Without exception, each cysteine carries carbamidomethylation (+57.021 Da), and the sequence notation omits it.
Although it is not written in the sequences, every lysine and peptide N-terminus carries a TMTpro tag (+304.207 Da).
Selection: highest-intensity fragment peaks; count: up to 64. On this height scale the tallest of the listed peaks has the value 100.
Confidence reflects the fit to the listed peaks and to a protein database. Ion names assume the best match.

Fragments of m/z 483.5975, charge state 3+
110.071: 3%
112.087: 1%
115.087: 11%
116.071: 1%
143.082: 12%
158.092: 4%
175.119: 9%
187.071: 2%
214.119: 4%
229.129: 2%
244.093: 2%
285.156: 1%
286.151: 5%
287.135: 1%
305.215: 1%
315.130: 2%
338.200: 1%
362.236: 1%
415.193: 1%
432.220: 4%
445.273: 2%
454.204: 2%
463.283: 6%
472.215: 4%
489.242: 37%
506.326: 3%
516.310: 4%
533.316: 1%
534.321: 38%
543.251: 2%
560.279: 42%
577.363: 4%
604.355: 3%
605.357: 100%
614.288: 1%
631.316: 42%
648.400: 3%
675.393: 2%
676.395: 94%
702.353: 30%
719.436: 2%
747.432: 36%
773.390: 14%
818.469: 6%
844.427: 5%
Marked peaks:
112.087  immonium R-NH3
115.087  int(AA-CO)
143.082  int(AA)
158.092  y1-NH3
175.119  y1
187.071  int(GE)
214.119  int(AAA)
229.129  y2-NH3
244.093  int(GEG)
285.156  int(AAAA)
286.151  y3-NH3
305.215  intact tag
315.130  int(AGEG)
362.236  b1
415.193  y4-NH3
432.220  y4
445.273  b2-H2O
463.283  b2
472.215  y5-NH3
489.242  y5
506.326  a3
516.310  b3-H2O
534.321  b3
543.251  y6-NH3
560.279  y6
577.363  a4
605.357  b4
614.288  y7-NH3
631.316  y7
648.400  a5
676.395  b5
702.353  y8
719.436  a6
747.432  b6
773.390  y9
818.469  b7
844.427  y10
Peptide matches:
1. GTAAAAAAAGEGAR	very high, 99%
Precursor error: +0.2 ppm; Bond coverage: 11 of 13; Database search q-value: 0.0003; Protein's organism: Rattus norvegicus; Order taken from the database: E11-A13

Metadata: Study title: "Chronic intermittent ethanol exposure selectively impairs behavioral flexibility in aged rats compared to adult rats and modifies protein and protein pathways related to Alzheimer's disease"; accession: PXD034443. Derived from Rattus norvegicus. The sample: material: hippocampus; time: aged (70 weeks old at start); tmt mix: ethanol gavage and water gavage rats; fraction: 15. Proteins were proteolysed with trypsin. Spectrometer: Q Exactive HF.